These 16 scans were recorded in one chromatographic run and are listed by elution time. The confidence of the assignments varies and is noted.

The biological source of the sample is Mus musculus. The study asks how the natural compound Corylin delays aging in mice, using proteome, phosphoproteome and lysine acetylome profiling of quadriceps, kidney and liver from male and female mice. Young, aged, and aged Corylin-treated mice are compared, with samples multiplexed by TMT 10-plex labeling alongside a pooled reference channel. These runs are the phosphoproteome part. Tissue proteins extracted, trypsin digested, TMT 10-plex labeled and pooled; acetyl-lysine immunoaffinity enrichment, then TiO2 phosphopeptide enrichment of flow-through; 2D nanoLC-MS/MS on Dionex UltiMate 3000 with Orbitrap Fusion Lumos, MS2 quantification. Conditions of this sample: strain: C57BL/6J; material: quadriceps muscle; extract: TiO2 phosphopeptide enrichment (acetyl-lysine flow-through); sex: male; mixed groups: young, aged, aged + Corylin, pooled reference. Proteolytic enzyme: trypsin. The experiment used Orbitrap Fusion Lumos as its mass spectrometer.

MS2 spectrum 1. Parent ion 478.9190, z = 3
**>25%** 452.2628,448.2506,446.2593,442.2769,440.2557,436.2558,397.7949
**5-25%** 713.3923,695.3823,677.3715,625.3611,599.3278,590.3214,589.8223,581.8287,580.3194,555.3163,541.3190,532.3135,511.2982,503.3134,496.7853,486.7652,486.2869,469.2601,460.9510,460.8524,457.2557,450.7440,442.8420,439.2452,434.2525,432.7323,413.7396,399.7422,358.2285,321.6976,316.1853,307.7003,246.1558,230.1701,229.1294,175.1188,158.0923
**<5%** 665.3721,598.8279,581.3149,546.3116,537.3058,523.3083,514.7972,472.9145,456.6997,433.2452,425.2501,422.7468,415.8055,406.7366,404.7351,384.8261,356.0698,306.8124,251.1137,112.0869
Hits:
1) (+229.16)-QQRPSS(+79.97)PVAR (prob. 0.95)
Mods: a TMT 6/10/11-plex tag on the N-terminus and phosphorylation on S6 | From protein: E3 ubiquitin-protein ligase RNF6 (Rnf6, Q9DBU5)
Peak labels:
112.0869	R-NH3 immonium
158.0923	y1-NH3
175.1188	y1
229.1294	y2-NH3
230.1701	whole tag
246.1558	y2
321.6976	b3^2
358.2285	b1
404.7351	b5-H2O^2
413.7396	b5^2
425.2501	y4-NH3
442.2769	y4
446.2593	p-H3PO4^3
448.2506	b6-H3PO4^2
469.2601	b2-NH3
472.9145	p-H2O^3
486.2869	b2
511.2982	y5-H3PO4
546.3116	b8-H3PO4^2
581.8287	b9-H3PO4^2
625.3611	b3-NH3
695.3823	y7-H3PO4

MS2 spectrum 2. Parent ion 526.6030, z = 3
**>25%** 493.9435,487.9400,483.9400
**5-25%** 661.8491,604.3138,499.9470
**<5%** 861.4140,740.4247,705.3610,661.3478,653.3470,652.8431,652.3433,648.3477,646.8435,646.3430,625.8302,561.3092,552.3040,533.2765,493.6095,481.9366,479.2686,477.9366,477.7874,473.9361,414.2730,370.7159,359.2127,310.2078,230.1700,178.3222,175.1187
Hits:
1) (+229.16)-ESSATSS(+79.97)SK(+229.16)R (prob. 0.55)
2) (+229.16)-ESSATS(+79.97)SSK(+229.16)R (prob. 0.40)
Same sequence; the site is what is uncertain.
From protein: Nascent polypeptide-associated complex subunit alpha, muscle-specific form (Naca, P70670)
Peak labels (first sequence):
175.1187	y1
230.1700	whole tag
310.2078	y3^2
359.2127	b1
493.9435	p-H3PO4^3
533.2765	b3
561.3092	y9-H3PO4^2
604.3138	b4
705.3610	b5
861.4140	b7-H3PO4

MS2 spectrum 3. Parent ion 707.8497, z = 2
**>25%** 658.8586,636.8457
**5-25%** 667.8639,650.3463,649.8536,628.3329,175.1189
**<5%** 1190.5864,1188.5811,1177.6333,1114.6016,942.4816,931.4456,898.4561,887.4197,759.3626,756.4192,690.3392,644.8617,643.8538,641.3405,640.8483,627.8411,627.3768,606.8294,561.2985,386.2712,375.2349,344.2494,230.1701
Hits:
1) (+229.16)-RATS(+79.97)EGESLR (prob. 0.90)
2) (+229.16)-RAT(+79.97)SEGESLR (prob. 0.10)
Same sequence; the site is what is uncertain.
Mods: a TMT 6/10/11-plex tag on the N-terminus and phosphorylation on S4 | From protein: Striated muscle-specific serine/threonine-protein kinase (Speg, Q62407)
Peak labels (first sequence):
175.1189	y1
230.1701	whole tag
375.2349	y3
386.2712	b1
561.2985	y5
627.3768	b4-H3PO4
658.8586	p-H3PO4^2
690.3392	y6
756.4192	b5-H3PO4
759.3626	y7-H3PO4
931.4456	y9-H3PO4
942.4816	b7-H3PO4

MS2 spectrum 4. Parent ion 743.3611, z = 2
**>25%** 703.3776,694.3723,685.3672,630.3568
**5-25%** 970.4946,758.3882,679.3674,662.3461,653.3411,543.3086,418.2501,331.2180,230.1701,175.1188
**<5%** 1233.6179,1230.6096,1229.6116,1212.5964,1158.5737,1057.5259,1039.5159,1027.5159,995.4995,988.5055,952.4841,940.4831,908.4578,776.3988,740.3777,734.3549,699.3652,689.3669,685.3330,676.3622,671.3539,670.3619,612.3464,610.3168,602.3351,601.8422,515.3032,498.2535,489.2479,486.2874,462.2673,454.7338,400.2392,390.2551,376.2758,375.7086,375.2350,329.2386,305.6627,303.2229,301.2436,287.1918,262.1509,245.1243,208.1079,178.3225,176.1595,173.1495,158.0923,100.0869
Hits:
1) (+229.16)-TSPSSS(+79.97)PASLSR (prob. 0.98)
Mods: a TMT 6/10/11-plex tag on the N-terminus and phosphorylation on S6 | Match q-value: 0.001 | From protein: Choline-phosphate cytidylyltransferase A (Pcyt1a, P49586)
Peak labels:
158.0923	y1-NH3
175.1188	y1
230.1701	whole tag
245.1243	y2-NH3
262.1509	y2
303.2229	a1
331.2180	b1
375.2350	y3
390.2551	a2
400.2392	b2-H2O
418.2501	b2
462.2673	y4
515.3032	b3
602.3351	b4
612.3464	y6-H2O
630.3568	y6
671.3539	b5-H2O
689.3669	b5
694.3723	p-H3PO4^2
734.3549	p-H2O^2
758.3882	b6-H3PO4
970.4946	y10-H3PO4
1057.5259	y11-H3PO4

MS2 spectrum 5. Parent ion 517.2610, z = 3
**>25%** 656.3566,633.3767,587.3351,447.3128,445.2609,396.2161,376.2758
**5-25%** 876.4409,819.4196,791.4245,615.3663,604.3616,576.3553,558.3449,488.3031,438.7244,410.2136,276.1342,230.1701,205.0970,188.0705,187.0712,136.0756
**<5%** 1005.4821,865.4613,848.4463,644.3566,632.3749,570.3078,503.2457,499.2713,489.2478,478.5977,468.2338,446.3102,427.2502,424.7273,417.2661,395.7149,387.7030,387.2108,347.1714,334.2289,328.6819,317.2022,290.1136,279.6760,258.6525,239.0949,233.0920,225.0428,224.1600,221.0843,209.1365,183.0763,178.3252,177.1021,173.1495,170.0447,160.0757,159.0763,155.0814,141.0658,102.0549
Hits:
1) (+229.16)-SQAAS(+79.97)YGEAK(+229.16) (prob. 0.99)
Mods: a TMT 6/10/11-plex tag on the N-terminus, phosphorylation on S5 and a TMT 6/10/11-plex tag on K10 | From protein: Myomesin 2 (Myom2, Q14BI5)
Peak labels:
102.0549	E immonium
136.0756	Y immonium
159.0763	internal GE-CO
187.0712	internal GE
224.1600	y2^2
230.1701	whole tag
279.6760	y3-H2O^2
317.2022	b1
376.2758	y1
417.2661	a2
427.2502	b2-H2O
445.2609	b2
447.3128	y2
488.3031	a3
499.2713	b3-NH3
558.3449	y3-H2O
570.3078	b4-NH3
576.3553	y3
587.3351	b4
615.3663	y4-H2O
633.3767	y4
656.3566	b5-H3PO4
819.4196	b6-H3PO4
865.4613	y6-H3PO4
876.4409	b7-H3PO4
1005.4821	b8-H3PO4

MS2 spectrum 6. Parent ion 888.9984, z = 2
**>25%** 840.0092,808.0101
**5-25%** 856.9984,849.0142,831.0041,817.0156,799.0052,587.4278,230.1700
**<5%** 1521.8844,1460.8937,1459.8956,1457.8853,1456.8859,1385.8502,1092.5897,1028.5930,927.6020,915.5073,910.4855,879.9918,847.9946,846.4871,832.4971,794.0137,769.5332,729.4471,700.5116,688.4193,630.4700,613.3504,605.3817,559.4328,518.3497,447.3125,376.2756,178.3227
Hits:
1) (+229.16)-K(+229.16)LS(+79.97)SAM(+15.99)SAAK(+229.16) (prob. 0.98)
Mods: a TMT 6/10/11-plex tag on the N-terminus, a TMT 6/10/11-plex tag on K1, phosphorylation on S3, oxidation on M6 and a TMT 6/10/11-plex tag on K10 | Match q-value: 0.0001 | From protein: Malate dehydrogenase, cytoplasmic (Mdh1, P14152)
Peak labels:
230.1700	whole tag
376.2756	y1
447.3125	y2
518.3497	y3
559.4328	a1
587.4278	b1
605.3817	y4
688.4193	y5-CH4SO
700.5116	b2
769.5332	b3-H3PO4
840.0092	p-H3PO4^2
846.4871	y7-CH4SO
856.9984	p-CH4SO^2
879.9918	p-H2O^2
910.4855	y7
927.6020	b5-H3PO4
1092.5897	y9-H3PO4

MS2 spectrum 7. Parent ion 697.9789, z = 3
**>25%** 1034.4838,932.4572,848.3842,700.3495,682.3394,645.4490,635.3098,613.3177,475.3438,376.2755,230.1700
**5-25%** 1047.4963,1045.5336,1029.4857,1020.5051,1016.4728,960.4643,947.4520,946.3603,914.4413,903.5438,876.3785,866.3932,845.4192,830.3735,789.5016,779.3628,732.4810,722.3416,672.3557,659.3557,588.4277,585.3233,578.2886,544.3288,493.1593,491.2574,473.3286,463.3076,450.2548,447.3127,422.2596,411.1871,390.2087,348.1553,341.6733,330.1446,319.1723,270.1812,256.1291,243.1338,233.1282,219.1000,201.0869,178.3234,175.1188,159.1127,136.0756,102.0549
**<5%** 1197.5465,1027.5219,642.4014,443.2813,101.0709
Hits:
1) (+229.16)-GYYSPYSVS(+79.97)GSGSTAGSR (prob. 0.99)
Mods: a TMT 6/10/11-plex tag on the N-terminus and phosphorylation on S9 | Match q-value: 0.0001 | From protein: Plectin (Plec, Q9QXS1)
Peak labels:
136.0756	Y immonium
175.1188	y1
230.1700	whole tag
319.1723	y3
330.1446	internal YSP-H2O
348.1553	internal YSP
390.2087	y4
422.2596	a2
450.2548	b2
491.2574	y5
578.2886	y6
585.3233	a3
613.3177	b3
635.3098	y7
672.3557	a4
682.3394	b4-H2O
700.3495	b4
722.3416	y8
779.3628	y9
848.3842	y10-H3PO4
946.3603	y10
947.4520	y11-H3PO4
960.4643	b6
1029.4857	b7-H2O
1034.4838	y12-H3PO4
1047.4963	b7
1197.5465	y13-H3PO4

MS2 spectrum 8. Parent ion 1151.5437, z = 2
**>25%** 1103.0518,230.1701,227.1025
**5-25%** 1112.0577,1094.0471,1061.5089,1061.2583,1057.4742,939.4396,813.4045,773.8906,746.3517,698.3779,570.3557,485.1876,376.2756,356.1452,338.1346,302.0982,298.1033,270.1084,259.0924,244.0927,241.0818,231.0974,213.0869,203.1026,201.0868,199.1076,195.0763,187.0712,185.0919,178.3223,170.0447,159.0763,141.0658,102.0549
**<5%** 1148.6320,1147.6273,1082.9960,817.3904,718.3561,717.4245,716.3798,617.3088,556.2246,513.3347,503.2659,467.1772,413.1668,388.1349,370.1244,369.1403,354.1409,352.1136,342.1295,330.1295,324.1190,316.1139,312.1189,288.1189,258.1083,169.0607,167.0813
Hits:
1) (+229.16)-AS(+79.97)RGDDEDISTEFGHK(+229.16) (prob. 0.85)
Mods: a TMT 6/10/11-plex tag on the N-terminus, phosphorylation on S2 and a TMT 6/10/11-plex tag on K16 | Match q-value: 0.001 | From protein: Histidine-rich calcium-binding protein (Hrc, Q9WVE4)
Peak labels:
102.0549	E immonium
230.1701	whole tag
376.2756	y1
513.3347	y2
570.3557	y3
698.3779	b5-H3PO4
717.4245	y4
813.4045	b6-H3PO4
1057.4742	b8-H3PO4
1147.6273	y8
1148.6320	y8 M+1

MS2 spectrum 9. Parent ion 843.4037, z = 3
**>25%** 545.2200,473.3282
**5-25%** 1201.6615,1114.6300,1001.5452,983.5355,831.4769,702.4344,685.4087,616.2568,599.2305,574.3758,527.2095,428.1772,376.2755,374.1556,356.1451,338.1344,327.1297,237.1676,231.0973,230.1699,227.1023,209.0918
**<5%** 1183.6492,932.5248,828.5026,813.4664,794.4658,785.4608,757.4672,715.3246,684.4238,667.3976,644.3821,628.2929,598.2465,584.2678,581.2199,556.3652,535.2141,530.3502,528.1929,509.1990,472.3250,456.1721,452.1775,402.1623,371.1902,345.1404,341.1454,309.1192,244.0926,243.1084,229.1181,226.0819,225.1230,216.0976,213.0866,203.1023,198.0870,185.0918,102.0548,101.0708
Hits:
1) (+42.01)-TTENGAVELGSQSLS(+79.97)TEQTPK(+229.16) (prob. 0.95)
Mods: acetylation on the N-terminus, phosphorylation on S15 and a TMT 6/10/11-plex tag on K21 | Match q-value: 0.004 | From protein: Myosin light chain kinase 2, skeletal/cardiac muscle (Mylk2, Q8VCR8)
Peak labels:
101.0708	Q immonium
102.0548	E immonium
198.0870	internal SQ-H2O
203.1023	internal TE-CO
213.0866	internal TE-H2O
216.0976	internal SQ
226.0819	internal EN-H2O
227.1023	b2-H2O
229.1181	internal VE
230.1699	whole tag
231.0973	internal TE
237.1676	y2^2
243.1084	internal NGA
244.0926	internal EN
327.1297	internal TEN-H2O
345.1404	internal TEN
356.1451	b3-H2O
374.1556	b3
376.2755	y1
402.1623	internal TENG
473.3282	y2
527.2095	b5-H2O
528.1929	b5-NH3
545.2200	b5
556.3652	y3-H2O
574.3758	y3
598.2465	b6-H2O
599.2305	b6-NH3
616.2568	b6
684.4238	y4-H2O
685.4087	y4-NH3
702.4344	y4
715.3246	b7
813.4664	y5-H2O
831.4769	y5
932.5248	y6
1001.5452	y7-H3PO4
1114.6300	y8-H3PO4
1201.6615	y9-H3PO4

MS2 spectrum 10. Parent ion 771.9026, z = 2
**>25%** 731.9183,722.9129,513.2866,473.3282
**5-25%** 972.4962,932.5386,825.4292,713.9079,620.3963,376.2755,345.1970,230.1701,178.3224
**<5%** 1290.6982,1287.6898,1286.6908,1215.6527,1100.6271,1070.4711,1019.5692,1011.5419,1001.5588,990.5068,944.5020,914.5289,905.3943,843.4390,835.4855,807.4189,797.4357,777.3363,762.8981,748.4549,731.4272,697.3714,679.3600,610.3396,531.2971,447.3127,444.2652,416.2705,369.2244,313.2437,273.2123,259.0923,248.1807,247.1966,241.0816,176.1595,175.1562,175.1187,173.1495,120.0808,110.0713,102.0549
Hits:
1) (+229.16)-DVS(+79.97)PSQFPK(+229.16) (prob. 0.99)
Mods: a TMT 6/10/11-plex tag on the N-terminus, phosphorylation on S3 and a TMT 6/10/11-plex tag on K9 | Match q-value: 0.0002 | From protein: Nascent polypeptide-associated complex subunit alpha, muscle-specific form (Naca, P70670)
Peak labels:
120.0808	F immonium
230.1701	whole tag
345.1970	b1
376.2755	y1
416.2705	a2
444.2652	b2
473.3282	y2
513.2866	b3-H3PO4
610.3396	b4-H3PO4
620.3963	y3
697.3714	b5-H3PO4
722.9129	p-H3PO4^2
731.4272	y4-NH3
748.4549	y4
762.8981	p-H2O^2
777.3363	b5-H2O
825.4292	b6-H3PO4
835.4855	y5
905.3943	b6-H2O
914.5289	y6-H2O
932.5386	y6
972.4962	b7-H3PO4
1001.5588	y7-H3PO4
1070.4711	b7
1100.6271	y8-H3PO4

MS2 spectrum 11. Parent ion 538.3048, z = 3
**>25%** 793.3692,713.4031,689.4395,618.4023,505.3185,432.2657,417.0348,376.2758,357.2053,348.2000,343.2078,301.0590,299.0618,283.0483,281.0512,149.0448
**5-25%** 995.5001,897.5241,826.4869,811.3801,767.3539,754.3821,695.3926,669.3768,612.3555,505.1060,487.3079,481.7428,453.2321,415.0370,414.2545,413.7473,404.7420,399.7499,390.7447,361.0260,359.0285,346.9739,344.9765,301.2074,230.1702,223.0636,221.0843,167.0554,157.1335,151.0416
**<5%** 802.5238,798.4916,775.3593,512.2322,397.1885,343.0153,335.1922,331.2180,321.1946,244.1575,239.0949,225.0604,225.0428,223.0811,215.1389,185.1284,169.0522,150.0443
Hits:
1) (+229.16)-TT(+79.97)PTTLALEK(+229.16) (prob. 0.55)
2) (+229.16)-TTPT(+79.97)TLALEK(+229.16) (prob. 0.40)
Same sequence; the site is what is uncertain.
From protein: Titin (Ttn, A2ASS6)
Peak labels (first sequence):
230.1702	whole tag
244.1575	y2-H2O^2
331.2180	b1
376.2758	y1
414.2545	b2-H3PO4
487.3079	y2-H2O
505.3185	y2
512.2322	b2
612.3555	b4-H3PO4
618.4023	y3
689.4395	y4
713.4031	b5-H3PO4
793.3692	b5-H2O
802.5238	y5
811.3801	b5
826.4869	b6-H3PO4
897.5241	b7-H3PO4
995.5001	b7

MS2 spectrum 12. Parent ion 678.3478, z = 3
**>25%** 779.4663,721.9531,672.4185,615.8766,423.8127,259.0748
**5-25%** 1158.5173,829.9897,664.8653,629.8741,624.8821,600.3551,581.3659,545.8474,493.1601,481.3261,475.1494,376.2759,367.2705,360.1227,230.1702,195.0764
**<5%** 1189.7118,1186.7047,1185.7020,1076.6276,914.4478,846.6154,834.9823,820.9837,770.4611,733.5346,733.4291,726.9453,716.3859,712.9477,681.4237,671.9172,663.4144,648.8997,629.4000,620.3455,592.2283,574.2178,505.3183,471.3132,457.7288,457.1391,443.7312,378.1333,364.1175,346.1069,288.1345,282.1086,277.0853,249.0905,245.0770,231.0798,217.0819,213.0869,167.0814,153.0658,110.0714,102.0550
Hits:
1) (+42.01)-SM(+15.99)TDVLS(+79.97)AEDIK(+229.16)K(+229.16) (prob. 0.99)
Mods: acetylation on the N-terminus, oxidation on M2, phosphorylation on S7, a TMT 6/10/11-plex tag on K12 and a TMT 6/10/11-plex tag on K13 | From protein: Parvalbumin alpha (Pvalb, P32848)
Peak labels:
102.0550	a1
213.0869	b2-CH4SO
217.0819	internal TD
230.1702	whole tag
245.0770	internal ED
249.0905	a2
259.0748	b2-H2O
277.0853	b2
346.1069	internal M(+15.99)TD-H2O
360.1227	b3-H2O
364.1175	internal M(+15.99)TD
367.2705	y2^2
376.2759	y1
378.1333	b3
423.8127	y3^2
475.1494	b4-H2O
481.3261	y4^2
493.1601	b4
545.8474	y5^2
574.2178	b5-H2O
581.3659	y6^2
592.2283	b5
615.8766	y7-H3PO4^2
664.8653	y7^2
672.4185	y8-H3PO4^2
721.9531	y9-H3PO4^2
733.5346	y2
779.4663	y10-H3PO4^2
829.9897	y11-H3PO4^2
846.6154	y3

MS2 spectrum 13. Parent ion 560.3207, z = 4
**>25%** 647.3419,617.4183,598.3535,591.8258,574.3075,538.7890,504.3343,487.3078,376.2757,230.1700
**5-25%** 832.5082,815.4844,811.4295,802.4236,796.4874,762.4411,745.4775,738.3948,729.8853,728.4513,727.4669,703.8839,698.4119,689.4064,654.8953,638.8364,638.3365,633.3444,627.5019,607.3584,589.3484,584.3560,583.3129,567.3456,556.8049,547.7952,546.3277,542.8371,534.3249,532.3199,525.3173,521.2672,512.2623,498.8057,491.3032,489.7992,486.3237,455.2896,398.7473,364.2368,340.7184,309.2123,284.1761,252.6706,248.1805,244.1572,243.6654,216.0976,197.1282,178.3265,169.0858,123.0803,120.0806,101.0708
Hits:
1) (+229.16)-IRIDS(+79.97)LSAQLSQLQK(+229.16) (prob. 0.98)
Mods: a TMT 6/10/11-plex tag on the N-terminus, phosphorylation on S5 and a TMT 6/10/11-plex tag on K15 | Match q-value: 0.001 | From protein: Prelamin-A/C (Lmna, P48678)
Peak labels:
101.0708	Q immonium
216.0976	internal SQ
230.1700	whole tag
244.1572	y2-NH3^2
252.6706	y2^2
309.2123	y3^2
364.2368	b4^2
376.2757	y1
398.7473	b5-H3PO4^2
455.2896	b6-H3PO4^2
486.3237	y2-H2O
487.3078	y2-NH3
498.8057	b7-H3PO4^2
504.3343	y2
534.3249	b8-H3PO4^2
538.7890	b7-H2O^2
547.7952	b7^2
574.3075	b8-H2O^2
583.3129	b8^2
598.3535	b9-H3PO4^2
607.3584	y9-H2O^2
617.4183	y3
638.3365	b9-H2O^2
638.8364	b9-H2O^2 M+1
647.3419	b9^2
654.8953	b10-H3PO4^2
698.4119	b11-H3PO4^2
703.8839	b10^2
727.4669	b4
728.4513	y4-NH3
738.3948	b11-H2O^2
745.4775	y4
762.4411	b12-H3PO4^2
796.4874	b5-H3PO4
802.4236	b12-H2O^2
811.4295	b12^2
815.4844	y5-NH3
832.5082	y5

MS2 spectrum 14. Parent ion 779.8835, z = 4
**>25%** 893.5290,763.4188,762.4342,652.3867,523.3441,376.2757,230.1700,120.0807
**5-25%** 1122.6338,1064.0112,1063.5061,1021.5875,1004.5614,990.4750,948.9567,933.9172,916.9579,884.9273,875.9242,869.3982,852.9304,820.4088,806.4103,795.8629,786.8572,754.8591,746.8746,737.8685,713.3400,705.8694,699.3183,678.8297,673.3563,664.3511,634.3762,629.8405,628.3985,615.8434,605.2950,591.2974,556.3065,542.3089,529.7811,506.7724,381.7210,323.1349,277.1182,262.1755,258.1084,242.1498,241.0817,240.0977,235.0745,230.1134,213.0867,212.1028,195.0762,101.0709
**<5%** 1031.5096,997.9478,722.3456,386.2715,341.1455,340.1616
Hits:
1) (+229.16)-RIEGGSS(+79.97)NVFSM(+15.99)FEQTQIQEFK(+229.16) (prob. 0.55)
2) (+229.16)-RIEGGS(+79.97)SNVFSM(+15.99)FEQTQIQEFK(+229.16) (prob. 0.40)
Same sequence; the site is what is uncertain.
Peak labels (first sequence):
101.0709	Q immonium
120.0807	F immonium
212.1028	internal QT-H2O
230.1134	internal QT
230.1700	whole tag
235.0745	internal SM(+15.99)
240.0977	internal EQ-H2O
242.1498	internal QI
258.1084	internal EQ
262.1755	y2^2
277.1182	internal FE
376.2757	y1
381.7210	y4-H2O^2
386.2715	b1
506.7724	b8-H3PO4^2
523.3441	y2
556.3065	b9-H3PO4^2
605.2950	b9^2
628.3985	b3
629.8405	b10-H3PO4^2
634.3762	y3-H2O
652.3867	y3
673.3563	b11-H3PO4^2
678.8297	b10^2
713.3400	b11-H2O^2
722.3456	b11^2
746.8746	b12-H3PO4^2
762.4342	y4-H2O
763.4188	y4-NH3
786.8572	b12-H2O^2
795.8629	b12^2
820.4088	b13-H3PO4^2
869.3982	b13^2
884.9273	b14-H3PO4^2
893.5290	y5
933.9172	b14^2
948.9567	b15-H3PO4^2
997.9478	b15^2
1004.5614	y6-NH3
1021.5875	y6
1063.5061	b17-H3PO4^2
1064.0112	b17-H3PO4^2 M+1
1122.6338	y7

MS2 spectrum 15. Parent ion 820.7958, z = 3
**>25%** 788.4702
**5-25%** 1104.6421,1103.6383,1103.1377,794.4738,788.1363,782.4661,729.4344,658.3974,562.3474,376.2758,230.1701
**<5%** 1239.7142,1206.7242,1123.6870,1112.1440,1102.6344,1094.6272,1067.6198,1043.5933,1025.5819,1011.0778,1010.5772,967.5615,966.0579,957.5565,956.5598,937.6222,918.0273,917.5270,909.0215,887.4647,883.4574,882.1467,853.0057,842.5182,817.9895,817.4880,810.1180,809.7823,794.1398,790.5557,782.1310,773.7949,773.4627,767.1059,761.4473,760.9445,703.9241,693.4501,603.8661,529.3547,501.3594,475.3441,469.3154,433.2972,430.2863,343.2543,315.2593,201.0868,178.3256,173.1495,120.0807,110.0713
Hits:
1) (+229.16)-LSVEALNSLT(+79.97)GEFK(+229.16)GK(+229.16) (prob. 0.98)
Mods: a TMT 6/10/11-plex tag on the N-terminus, phosphorylation on T10, a TMT 6/10/11-plex tag on K14 and a TMT 6/10/11-plex tag on K16 | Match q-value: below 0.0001 | From protein: Creatine kinase M-type (Ckm, P07310)
Peak labels:
120.0807	F immonium
230.1701	whole tag
315.2593	a1
343.2543	b1
376.2758	y1
430.2863	b2
433.2972	y2
469.3154	y4^2
501.3594	a3
529.3547	b3
562.3474	y6^2
603.8661	y7-H3PO4^2
658.3974	b4
703.9241	y9-H3PO4^2
729.4344	b5
760.9445	y10-H3PO4^2
761.4473	y10-H3PO4^2 M+1
788.1363	p-H3PO4^3
790.5557	y3
817.4880	y11-H3PO4^2
817.9895	y11-H3PO4^2 M+1
842.5182	b6
853.0057	y12-H3PO4^2
917.5270	y13-H3PO4^2
937.6222	y4
956.5598	b7
957.5565	b7 M+1
1010.5772	y15-H3PO4^2
1011.0778	y15-H3PO4^2 M+1
1025.5819	b8-H2O
1043.5933	b8
1123.6870	y6
1206.7242	y7-H3PO4
1239.7142	b10-H3PO4

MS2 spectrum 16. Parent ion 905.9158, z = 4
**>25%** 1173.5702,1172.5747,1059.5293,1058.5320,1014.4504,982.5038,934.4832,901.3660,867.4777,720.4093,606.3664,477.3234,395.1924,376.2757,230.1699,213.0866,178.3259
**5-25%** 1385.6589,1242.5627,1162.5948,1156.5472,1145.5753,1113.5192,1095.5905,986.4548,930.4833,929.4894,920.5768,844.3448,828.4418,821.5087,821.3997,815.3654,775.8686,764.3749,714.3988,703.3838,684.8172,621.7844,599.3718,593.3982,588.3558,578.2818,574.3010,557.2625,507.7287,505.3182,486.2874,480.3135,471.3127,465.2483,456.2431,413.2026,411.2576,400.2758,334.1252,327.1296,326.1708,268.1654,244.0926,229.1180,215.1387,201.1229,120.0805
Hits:
1) (+229.16)-AGQY(+79.97)DGLVELATIC(+45.99)ALC(+45.99)NDSSLDFNETK(+229.16) (prob. 0.90)
Mods: a TMT 6/10/11-plex tag on the N-terminus, phosphorylation on Y4, methylthio (MMTS) blocking on C14, methylthio (MMTS) blocking on C17 and a TMT 6/10/11-plex tag on K28 | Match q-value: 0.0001 | From protein: Sarcoplasmic/endoplasmic reticulum calcium ATPase 1 (Atp2a1, Q8R429)
Peak labels:
120.0805	F immonium
230.1699	whole tag
334.1252	internal IC(+45.99)A
376.2757	y1
477.3234	y2
486.2874	b3
588.3558	y3-H2O
606.3664	y3
703.3838	y4-NH3
720.4093	y4
815.3654	y12-H2O^2
844.3448	b5
867.4777	y5
901.3660	b6
982.5038	y6
986.4548	a7
1014.4504	b7
1095.5905	y7
1113.5192	b8
1242.5627	b9